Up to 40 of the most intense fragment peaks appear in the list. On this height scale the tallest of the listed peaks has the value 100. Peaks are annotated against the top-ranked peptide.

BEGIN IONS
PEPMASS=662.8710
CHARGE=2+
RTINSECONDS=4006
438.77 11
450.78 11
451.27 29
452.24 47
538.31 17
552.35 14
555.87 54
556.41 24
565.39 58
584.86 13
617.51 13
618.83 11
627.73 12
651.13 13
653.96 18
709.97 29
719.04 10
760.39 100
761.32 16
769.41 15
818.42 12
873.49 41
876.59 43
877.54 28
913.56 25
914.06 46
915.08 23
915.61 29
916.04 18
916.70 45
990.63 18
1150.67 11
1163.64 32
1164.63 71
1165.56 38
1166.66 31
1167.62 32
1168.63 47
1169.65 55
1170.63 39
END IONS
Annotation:
m/z 452.24: b1
m/z 565.39: b2
m/z 653.96: prec-18^2+
m/z 760.39: y7
m/z 761.32: y7 iso1
m/z 873.49: y8
m/z 877.54: b6
m/z 990.63: b7
m/z 1150.67: b8
Putative IDs:
  (tmtpro)-FLPGGTLC(cam)R: 99%
PTMs: a TMTpro tag on the N-terminus and carbamidomethylation on C8; Mass error: -1.5 ppm; Backbone bonds with an ion: 5 of 8; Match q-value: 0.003; From protein: Disintegrin and metalloproteinase domain-containing protein 9 (ADAM9, Q13443); Order not fixed by the main ion series: P3-T6

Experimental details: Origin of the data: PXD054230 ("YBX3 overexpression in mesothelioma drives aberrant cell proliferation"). Species sampled: Homo sapiens. Recorded for this sample: material: cultured cells; mixed conditions: mesothelioma patient-derived cell lines 7T, 8T, 13T and healthy primary control cells. Enzyme used for proteolysis: trypsin. MS instrument: Orbitrap Fusion Lumos | fragmentation: CID. MS2 resolution: low (0.5 m/z tolerance).